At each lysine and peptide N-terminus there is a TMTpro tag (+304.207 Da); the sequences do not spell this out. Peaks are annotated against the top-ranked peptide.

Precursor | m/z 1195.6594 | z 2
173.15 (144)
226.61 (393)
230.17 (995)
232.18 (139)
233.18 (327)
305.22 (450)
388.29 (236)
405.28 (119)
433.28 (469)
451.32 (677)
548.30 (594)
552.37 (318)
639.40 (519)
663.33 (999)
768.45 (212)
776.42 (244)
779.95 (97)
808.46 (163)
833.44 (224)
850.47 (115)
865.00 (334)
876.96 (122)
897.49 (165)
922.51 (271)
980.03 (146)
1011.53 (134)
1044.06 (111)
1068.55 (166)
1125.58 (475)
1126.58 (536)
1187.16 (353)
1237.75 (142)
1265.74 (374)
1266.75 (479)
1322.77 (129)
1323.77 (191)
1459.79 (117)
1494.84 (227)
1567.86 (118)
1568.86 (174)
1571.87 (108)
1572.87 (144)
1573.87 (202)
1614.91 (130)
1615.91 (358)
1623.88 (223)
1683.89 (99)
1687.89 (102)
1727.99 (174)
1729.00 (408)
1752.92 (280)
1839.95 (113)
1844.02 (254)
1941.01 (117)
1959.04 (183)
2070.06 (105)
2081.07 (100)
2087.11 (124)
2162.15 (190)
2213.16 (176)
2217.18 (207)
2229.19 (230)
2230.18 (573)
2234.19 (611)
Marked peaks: 451.32 y1; 552.37 y2; 639.40 y3; 768.45 y4; 897.49 y5; 1011.53 y6; 1068.55 y7; 1125.58 y8; 1614.91 y10; 1727.99 y11; 433.28 b1; 548.30 b2; 663.33 b3; 776.42 b4; 833.44 b5; 1265.74 b6; 1322.77 b7; 1941.01 y13-NH3; 405.28 a1; 1237.75 a6; 305.22 cleaved tag; 1126.58 y8 iso1; 1266.75 b6 iso1; 1323.77 b7 iso1
Ranking:
1. QDDLGKGGNEESTK, probability 0.99
PTMs: only the fixed ones | Calculated monoisotopic mass: 2389.2907 Da | Explained intensity: 46% | Backbone bonds with an ion: 13 of 13 | Protein: Superoxide dismutase [Cu-Zn] (Sod1, P08228) | Location: 124-137 | Species: Mus musculus

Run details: Sample: Mus musculus. Neocortex tissue fractions run on short gels, in-gel trypsin digestion, TMT 18-plex labelling, pooling, basic pH reverse phase fractionation, nano C18 LC-MS/MS (90 min gradient) in data-dependent HCD mode on an Orbitrap. The sample: run type: fraction series; material: neocortex; fraction: basic pH fraction 54. Digest: trypsin. Tandem mass spectra were obtained on Orbitrap Exploris 480 by means of HCD fragmentation.